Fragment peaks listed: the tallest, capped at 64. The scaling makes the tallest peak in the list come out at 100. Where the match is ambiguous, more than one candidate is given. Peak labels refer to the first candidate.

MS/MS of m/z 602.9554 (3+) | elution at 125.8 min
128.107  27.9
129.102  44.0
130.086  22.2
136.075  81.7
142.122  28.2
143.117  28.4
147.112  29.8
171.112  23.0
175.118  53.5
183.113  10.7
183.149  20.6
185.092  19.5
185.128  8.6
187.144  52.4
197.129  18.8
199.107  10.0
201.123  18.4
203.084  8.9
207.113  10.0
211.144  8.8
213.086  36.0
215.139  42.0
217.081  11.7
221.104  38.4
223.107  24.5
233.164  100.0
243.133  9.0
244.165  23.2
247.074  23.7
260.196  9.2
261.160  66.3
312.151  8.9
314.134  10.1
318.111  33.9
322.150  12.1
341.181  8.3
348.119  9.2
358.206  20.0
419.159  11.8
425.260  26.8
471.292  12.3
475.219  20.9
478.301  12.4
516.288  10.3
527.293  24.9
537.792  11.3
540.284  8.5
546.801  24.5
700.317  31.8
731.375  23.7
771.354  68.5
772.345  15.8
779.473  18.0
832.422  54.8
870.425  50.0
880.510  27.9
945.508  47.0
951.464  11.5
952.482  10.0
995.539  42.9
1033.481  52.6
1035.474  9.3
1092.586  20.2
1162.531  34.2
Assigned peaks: 136.08 = imm. Y | 771.35 = y6 | 175.12 = y1 | 1033.48 = y8 | 187.14 = a2 | 870.43 = y7 | 215.14 = b2 | 1162.53 = y9 | 318.11 = int. DMA | 700.32 = y5 | 425.26 = y3 | 197.13 = b2-H2O | 419.16 = int. TDMA | 348.12 = int. TDM | 312.15 = b3-H2O | 540.28 = y4
Top hit: ITDMALEYVAC[Carbamidomethyl]DLHR
Chance of being right: 99%
Formula: C77H123N21O25S2 | Calculated monoisotopic mass: 1805.8440 Da | Mass error: +0.2 ppm | Explained intensity: 35% | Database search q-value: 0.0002 | Protein: F-box/LRR-repeat protein 16 (Fbxl16, A2RT62) | Taxon: Mus musculus

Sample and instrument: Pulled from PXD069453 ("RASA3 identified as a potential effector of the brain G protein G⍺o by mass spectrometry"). Species sampled: Mus musculus. The sample: material: whole brain lysate immunoprecipitate; treatment: anti-Gαo IP, GDP; dose: 100 µM nucleotide; extract: gel plug in-gel tryptic digest. The digesting enzyme was trypsin. Run on Q Exactive Plus.